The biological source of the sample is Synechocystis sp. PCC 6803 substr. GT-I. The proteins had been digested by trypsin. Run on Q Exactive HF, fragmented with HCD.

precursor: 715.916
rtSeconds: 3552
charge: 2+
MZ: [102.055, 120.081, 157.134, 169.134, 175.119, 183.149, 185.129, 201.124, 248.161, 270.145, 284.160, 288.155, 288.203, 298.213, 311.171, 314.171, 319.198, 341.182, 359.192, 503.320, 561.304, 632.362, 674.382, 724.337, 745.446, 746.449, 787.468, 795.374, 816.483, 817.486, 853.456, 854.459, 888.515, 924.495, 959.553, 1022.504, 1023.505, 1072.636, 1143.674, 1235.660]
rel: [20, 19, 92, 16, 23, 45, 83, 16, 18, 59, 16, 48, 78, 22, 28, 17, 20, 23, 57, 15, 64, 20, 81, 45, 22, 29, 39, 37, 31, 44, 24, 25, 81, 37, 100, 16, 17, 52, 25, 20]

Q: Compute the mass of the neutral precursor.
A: That works out to 1429.817 Da: (m/z − 1.00728) × 2.

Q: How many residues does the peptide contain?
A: 14 residues.

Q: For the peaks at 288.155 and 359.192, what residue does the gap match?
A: Gap of 71.037 observed, consistent with residue mass 71.037 for alanine (A).

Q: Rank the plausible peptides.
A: SSLALATLIGTDLR, firm

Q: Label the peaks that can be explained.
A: 157.13 LA-CO internal, 175.12 y1, 185.13 LA internal, 201.12 SL internal, 270.15 b3-H2O, 288.16 b3, 288.20 y2, 298.21 LAL internal, 341.18 b4-H2O, 359.19 b4, 561.30 y5, 674.38 y6, 787.47 y7, 888.52 y8, 959.55 y9, 1072.64 y10, 1143.67 y11

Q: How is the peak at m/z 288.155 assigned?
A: m/z 288.155 is identified as b3, representing the first 3 residues (SSL), charge 1+.

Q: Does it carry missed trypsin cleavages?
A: None.

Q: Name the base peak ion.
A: The m/z 959.553 peak is y9, meaning the last 9 residues (ATLIGTDLR), charge 1+.

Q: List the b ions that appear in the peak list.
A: b3 and b4.